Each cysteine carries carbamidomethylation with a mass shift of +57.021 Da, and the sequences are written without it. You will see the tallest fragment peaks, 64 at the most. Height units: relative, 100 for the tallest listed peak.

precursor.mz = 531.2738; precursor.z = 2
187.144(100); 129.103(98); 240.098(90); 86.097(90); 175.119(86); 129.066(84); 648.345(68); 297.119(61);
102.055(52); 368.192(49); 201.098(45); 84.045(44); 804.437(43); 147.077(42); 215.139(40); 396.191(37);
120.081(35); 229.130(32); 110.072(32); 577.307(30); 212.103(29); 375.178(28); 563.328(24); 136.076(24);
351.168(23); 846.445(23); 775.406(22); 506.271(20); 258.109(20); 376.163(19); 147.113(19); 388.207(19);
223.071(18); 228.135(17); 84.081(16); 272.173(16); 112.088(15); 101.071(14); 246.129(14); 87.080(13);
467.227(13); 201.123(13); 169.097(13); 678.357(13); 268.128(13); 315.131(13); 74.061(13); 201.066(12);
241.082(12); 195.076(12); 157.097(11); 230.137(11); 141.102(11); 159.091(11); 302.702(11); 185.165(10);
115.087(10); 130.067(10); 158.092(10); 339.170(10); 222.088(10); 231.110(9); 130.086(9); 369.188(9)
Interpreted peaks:
y1: 175.119
y3: 506.271
y4: 577.307
y5: 648.345
y7: 804.437
b2: 258.109
b3: 315.131
y1-NH3: 158.092
y2-H2O: 375.178
y2-NH3: 376.163
b2-H2O: 240.098
b2-NH3: 241.082
b3-H2O: 297.119
b4-H2O: 396.191
b5-H2O: 467.227
a1: 102.055
internal GVA: 228.135
imm(E-H2O): 84.045
imm(L/I): 86.097
imm(Q): 101.071
imm(R-NH3): 112.088
imm(W): 159.091
Possible peptides:
1) EQGVAALW(+31.99)R (confidence 90%)
Formula: C46H72N14O15; Error: +2.7 ppm; Intensity explained: 44%; Backbone bonds with an ion: 6 of 8; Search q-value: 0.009

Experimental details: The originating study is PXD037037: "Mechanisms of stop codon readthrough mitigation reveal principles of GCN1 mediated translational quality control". Organisms in this study: Caenorhabditis elegans and Homo sapiens. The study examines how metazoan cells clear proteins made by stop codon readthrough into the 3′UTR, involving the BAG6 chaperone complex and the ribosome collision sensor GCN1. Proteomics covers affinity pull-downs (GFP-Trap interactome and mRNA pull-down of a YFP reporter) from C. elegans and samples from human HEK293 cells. The digestion used trypsin. Setup: Q Exactive HF, HCD.